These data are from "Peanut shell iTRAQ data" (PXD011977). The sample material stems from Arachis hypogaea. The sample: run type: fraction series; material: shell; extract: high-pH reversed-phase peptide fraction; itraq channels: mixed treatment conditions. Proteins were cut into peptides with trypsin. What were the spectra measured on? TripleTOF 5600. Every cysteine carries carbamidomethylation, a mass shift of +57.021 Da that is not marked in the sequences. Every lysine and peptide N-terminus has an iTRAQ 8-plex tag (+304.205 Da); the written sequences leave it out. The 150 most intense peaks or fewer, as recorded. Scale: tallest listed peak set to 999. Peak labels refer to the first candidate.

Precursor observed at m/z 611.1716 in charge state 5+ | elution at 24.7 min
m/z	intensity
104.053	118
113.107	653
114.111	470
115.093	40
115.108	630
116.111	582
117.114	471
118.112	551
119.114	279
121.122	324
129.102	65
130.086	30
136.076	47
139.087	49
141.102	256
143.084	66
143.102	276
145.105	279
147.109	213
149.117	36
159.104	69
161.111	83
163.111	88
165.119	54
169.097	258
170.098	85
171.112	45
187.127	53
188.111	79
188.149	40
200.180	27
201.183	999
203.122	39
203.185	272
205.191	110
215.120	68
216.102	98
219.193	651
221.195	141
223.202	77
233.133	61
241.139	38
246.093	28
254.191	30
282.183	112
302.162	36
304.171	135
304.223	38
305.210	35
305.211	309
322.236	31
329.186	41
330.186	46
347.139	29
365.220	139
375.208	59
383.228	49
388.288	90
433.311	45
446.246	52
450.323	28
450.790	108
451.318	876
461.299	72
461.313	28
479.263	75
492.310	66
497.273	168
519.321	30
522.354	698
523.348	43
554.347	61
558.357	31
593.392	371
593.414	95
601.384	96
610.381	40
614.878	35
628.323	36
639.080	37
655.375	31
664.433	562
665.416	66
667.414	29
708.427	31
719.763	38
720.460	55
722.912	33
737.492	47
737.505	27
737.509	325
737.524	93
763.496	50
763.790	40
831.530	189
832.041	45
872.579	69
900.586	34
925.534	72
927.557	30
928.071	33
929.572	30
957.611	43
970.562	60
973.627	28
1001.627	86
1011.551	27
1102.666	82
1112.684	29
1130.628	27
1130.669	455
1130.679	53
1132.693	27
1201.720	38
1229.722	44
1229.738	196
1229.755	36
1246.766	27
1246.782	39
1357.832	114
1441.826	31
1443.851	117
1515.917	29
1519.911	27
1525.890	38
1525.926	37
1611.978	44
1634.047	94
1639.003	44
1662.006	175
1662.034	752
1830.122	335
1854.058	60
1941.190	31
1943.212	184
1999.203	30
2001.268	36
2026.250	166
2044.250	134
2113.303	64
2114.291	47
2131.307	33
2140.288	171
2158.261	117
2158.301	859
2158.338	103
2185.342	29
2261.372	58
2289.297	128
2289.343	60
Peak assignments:
451.32: y1 +K
522.35: y2 +A
593.39: y3 +A
664.43: y4 +A
763.50: y5 +V
737.51: b1 +K
900.59: b2 +Y
450.79: b2 2+
1001.63: b3 +T
1130.67: b4 +E
1229.74: b5 +V
1662.03: b6 +K
831.53: b6 2+
1830.12: b8 +PA
1943.21: b9 +L
2044.25: b10 +T
2158.30: b11 +N
2289.34: b12 +M
763.79: b12 3+
433.31: y1-H2O
492.31: b3-H2O 2+
2026.25: b10-H2O
2140.29: b11-H2O
872.58: a2
973.63: a3
1102.67: a4
1634.05: a6
141.10: int. PA-CO
169.10: int. PA
171.11: int. VA
246.09: int. NM
282.18: int. PAL
347.14: int. TNM
383.23: int. PALT
497.27: int. PALTN
104.05: immonium M
136.08: immonium Y
305.21: whole tag
113.11: reporter
114.11: reporter
115.11: reporter
116.11: reporter
117.11: reporter
118.11: reporter
119.11: reporter
121.12: reporter
Match: KYTEVKPALTNMVAAAK (prob. 99%)
PTMs: only the fixed ones
Formula: C110[13C]28H235N33[15N]4O36S
Calculated mass: 3050.8237 Da
Matched intensity: 60%
Bond coverage: 15 of 16
Measured neutral mass: 3050.822 Da